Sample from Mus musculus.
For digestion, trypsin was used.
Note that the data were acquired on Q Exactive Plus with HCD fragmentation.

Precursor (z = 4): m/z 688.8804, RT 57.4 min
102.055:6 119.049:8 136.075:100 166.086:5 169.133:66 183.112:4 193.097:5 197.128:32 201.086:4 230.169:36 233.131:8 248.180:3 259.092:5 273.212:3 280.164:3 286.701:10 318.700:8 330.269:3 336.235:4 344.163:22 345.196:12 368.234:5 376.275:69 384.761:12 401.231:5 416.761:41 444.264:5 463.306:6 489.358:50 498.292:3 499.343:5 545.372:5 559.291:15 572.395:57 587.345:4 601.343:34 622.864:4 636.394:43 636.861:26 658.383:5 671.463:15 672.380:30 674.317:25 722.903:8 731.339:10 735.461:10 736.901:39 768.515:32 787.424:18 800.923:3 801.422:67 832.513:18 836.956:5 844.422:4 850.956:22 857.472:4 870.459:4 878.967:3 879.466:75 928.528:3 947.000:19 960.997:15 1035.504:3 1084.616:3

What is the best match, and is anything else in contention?
[TMT6plex]-DVDDGLK[TMT6plex]AAEEVGYPVM[Oxidation]IK[TMT6plex]
Conf.: 99%

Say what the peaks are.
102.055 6 imm E
119.049 8 ?
136.075 100 imm Y
166.086 5 ?
169.133 66 int PV-28
183.112 4 ?
193.097 5 ?
197.128 32 int PV
201.086 4 int AE
230.169 36 whole tag
233.131 8 ?
248.180 3 ?
259.092 5 int EE
273.212 3 ?
280.164 3 ?
286.701 10 y3-64(2+)
318.700 8 y3(2+)
330.269 3 ?
336.235 4 y4-64(2+)
344.163 22 int PVM[Oxidation]
345.196 12 b1
368.234 5 y4(2+)
376.275 69 y1
384.761 12 y5-64(2+)
401.231 5 ?
416.761 41 y5(2+)
444.264 5 b2
463.306 6 ?
489.358 50 y2
498.292 3 y6(2+)
499.343 5 ?
545.372 5 ?
559.291 15 b3
572.395 57 y3-64
587.345 4 ?
601.343 34 b7(2+)
622.864 4 ?
636.394 43 y3
636.861 26 b8(2+)
658.383 5 ?
671.463 15 y4-64
672.380 30 b9(2+)
674.317 25 b4
722.903 8 ?
731.339 10 b5
735.461 10 y4
736.901 39 b10(2+)
768.515 32 y5-64
787.424 18 ?
800.923 3 ?
801.422 67 b11(2+)
832.513 18 y5
836.956 5 ?
844.422 4 b6
850.956 22 b12(2+)
857.472 4 ?
870.459 4 b13-18(2+)
878.967 3 ?
879.466 75 b13(2+)
928.528 3 ?
947.000 19 ?
960.997 15 b14(2+)
1035.504 3 ?
1084.616 3 ?

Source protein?
Acetyl-CoA carboxylase 1 (Acaca, Q5SWU9), residues 292 to 310.

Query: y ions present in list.
y1, y2, y3, y4, y5 and y6.

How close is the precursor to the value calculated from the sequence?
Calculation gives m/z 688.8816, hence an error of -1.8 ppm.